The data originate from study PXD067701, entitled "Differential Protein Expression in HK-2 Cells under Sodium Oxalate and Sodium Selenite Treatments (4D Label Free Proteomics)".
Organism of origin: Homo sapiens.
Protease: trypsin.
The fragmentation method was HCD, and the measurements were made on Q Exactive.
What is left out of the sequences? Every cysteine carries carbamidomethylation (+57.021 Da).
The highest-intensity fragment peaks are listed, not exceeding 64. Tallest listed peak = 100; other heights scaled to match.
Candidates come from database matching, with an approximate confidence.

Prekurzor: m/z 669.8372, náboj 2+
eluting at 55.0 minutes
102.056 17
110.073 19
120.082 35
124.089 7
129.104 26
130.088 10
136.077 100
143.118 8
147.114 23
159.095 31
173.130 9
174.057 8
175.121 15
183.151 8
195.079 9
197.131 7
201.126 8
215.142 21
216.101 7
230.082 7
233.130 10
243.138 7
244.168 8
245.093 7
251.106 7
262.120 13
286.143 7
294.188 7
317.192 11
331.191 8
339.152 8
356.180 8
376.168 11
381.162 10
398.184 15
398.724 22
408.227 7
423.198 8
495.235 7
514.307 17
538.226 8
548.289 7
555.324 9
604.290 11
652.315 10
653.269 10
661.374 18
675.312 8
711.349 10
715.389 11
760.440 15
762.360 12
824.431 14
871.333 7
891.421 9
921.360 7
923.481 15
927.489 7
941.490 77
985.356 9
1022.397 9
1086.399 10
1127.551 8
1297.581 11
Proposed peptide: NPWPEYIYTR (98%)
PTMs: none
Formula: C64H87N15O17
Theoretical neutral mass: 1337.6404 Da
Source protein: Threonine--tRNA ligase 1, cytoplasmic (TARS1, P26639)
Organism: Homo sapiens
Peptide ends: one end was not made by the enzyme
Interpreted peaks:
* 175.121 = y1
* 715.389 = y5
* 941.490 = y7
* 1127.551 = y8
* 398.184 = b3
* 495.235 = b4
* 923.481 = y7-H2O
* 604.290 = y9-NH3++
* 195.079 = b2-NH3
* 381.162 = b3-NH3
* 102.056 = E immonium
* 136.077 = Y immonium
* 159.095 = W immonium